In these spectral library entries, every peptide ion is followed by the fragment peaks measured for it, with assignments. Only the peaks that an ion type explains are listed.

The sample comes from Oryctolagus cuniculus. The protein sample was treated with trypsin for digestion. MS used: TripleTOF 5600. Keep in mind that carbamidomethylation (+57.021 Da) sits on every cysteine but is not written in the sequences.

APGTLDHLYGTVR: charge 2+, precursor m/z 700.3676
110.071 134 immonium H
136.077 106 immonium Y
141.102 108 a_2
155.081 111 internal PG
169.098 68 b_2
175.121 132 y_1
183.114 60 internal TV-H2O
201.123 66 internal TV
208.111 52 b_3-H2O
225.100 62 internal DH-CO
226.118 56 b_3
238.120 125 internal PGT-H2O
251.151 50 internal HL
253.095 164 internal DH
256.132 182 internal PGT
309.159 46 b_4-H2O
358.205 52 y_3-NH3
366.179 171 internal LDH
369.213 62 internal PGTL
415.231 54 y_4-NH3
423.229 64 y_7++
432.259 231 y_4
595.322 625 y_5
655.850 90 y_12-H2O++
656.338 54 y_12-NH3++
664.855 284 y_12++
691.368 106 p-H2O++
692.344 59 b_7
708.404 399 y_6
828.434 50 y_7-NH3
845.462 999 y_7
960.498 470 y_8
1056.553 56 y_9-NH3
1073.562 235 y_9
1174.613 66 y_10
1213.632 62 y_11-H2O
1231.645 52 y_11
Probability: 99%